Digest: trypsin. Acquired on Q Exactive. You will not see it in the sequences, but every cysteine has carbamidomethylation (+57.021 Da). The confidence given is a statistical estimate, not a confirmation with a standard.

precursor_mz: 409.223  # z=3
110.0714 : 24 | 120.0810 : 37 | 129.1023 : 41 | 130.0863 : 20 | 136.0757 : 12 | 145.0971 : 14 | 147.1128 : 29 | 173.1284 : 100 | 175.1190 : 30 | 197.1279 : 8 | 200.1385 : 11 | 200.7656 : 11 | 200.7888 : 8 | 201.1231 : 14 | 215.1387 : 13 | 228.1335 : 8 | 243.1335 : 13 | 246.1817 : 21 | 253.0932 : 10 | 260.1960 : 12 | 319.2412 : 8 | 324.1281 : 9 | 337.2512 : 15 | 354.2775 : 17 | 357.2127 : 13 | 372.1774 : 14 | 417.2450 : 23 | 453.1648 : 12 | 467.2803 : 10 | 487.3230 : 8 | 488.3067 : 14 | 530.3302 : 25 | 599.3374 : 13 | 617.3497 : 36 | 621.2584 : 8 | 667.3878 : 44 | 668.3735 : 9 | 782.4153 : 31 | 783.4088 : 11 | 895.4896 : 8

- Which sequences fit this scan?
  ATGTIDHILER [99%]

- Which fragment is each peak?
    110.0714 imm. H
  145.0971 a2
  175.1190 y1
  417.2450 y3
  530.3302 y4
  667.3878 y5
  782.4153 y6

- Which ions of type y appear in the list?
  y1, y3, y4, y5 and y6.

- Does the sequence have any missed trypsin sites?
  None present.